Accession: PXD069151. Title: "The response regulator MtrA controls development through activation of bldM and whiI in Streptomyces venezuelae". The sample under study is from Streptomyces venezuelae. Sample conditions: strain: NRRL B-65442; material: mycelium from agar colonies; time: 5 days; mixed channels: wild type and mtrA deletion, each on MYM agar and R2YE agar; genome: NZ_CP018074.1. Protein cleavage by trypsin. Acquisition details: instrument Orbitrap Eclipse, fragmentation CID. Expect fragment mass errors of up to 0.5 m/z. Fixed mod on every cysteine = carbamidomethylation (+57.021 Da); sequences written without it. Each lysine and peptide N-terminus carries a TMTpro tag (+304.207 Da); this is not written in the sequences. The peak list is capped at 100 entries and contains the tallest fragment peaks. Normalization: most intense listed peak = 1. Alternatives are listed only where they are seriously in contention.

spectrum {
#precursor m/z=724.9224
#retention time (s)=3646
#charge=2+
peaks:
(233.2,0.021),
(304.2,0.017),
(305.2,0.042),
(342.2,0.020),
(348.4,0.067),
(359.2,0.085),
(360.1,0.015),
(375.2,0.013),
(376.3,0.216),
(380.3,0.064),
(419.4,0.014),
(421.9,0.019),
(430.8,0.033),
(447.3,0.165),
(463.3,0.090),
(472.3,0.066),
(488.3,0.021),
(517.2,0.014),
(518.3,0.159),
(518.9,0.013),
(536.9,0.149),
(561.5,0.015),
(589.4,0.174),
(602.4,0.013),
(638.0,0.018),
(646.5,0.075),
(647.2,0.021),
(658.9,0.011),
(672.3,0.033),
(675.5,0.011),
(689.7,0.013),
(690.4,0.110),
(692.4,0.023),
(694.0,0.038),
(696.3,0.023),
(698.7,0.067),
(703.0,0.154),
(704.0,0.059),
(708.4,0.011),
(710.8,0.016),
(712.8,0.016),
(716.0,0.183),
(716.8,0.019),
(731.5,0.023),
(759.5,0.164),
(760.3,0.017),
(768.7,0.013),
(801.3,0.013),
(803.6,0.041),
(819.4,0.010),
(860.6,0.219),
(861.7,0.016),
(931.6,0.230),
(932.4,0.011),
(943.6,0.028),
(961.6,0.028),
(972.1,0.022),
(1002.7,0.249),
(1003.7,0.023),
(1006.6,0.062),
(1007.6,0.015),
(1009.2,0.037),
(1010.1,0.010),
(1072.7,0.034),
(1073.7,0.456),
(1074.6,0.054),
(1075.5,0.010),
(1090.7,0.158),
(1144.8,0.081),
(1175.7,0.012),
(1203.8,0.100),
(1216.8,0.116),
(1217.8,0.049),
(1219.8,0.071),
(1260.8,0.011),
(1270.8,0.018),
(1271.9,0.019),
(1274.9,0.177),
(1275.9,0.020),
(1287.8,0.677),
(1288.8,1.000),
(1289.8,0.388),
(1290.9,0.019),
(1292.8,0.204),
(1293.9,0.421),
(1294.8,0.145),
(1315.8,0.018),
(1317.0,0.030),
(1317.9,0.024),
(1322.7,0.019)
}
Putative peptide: AAAAGITTELAR
Estimated confidence: 99%
Modifications: only the fixed ones | Elemental formula: C56[13C]7H110N16[15N]2O20 | Monoisotopic mass: 1447.8319 Da | Share of listed intensity explained: 42% | Cleavages seen: 10 of 11 | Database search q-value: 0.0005 | From protein: Beta-galactosidase (DEJ46_05030, A0A5P2ANT5) | Taxon: Streptomyces venezuelae | Observed mass: 1447.830 Da | Order taken from the database: none
Assigned peaks:
y(3)	359.2
y(4)	488.3
y(6)	690.4
y(7)	803.6
y(8)^2	430.8
y(9)	931.6
y(10)	1002.7
y(11)	1073.7
b(1)	376.3
b(2)	447.3
b(3)	518.3
b(5)	646.5
b(6)	759.5
b(8)	961.6
b(9)	1090.7
b(10)	1203.8
b(11)	1274.9
y(6)-H2O	672.3
b(8)-H2O	943.6
b(9)-H2O	1072.7
a(1)	348.4
a(6)	731.5
y(5) or b(4)	589.4
y(8) or b(7)	860.6
p-H2O^2	716.0
y(3) iso1	360.1
b(6) iso1	760.3
y(9) iso1	932.4
y(10) iso1	1003.7
y(11) iso1	1074.6
b(11) iso1	1275.9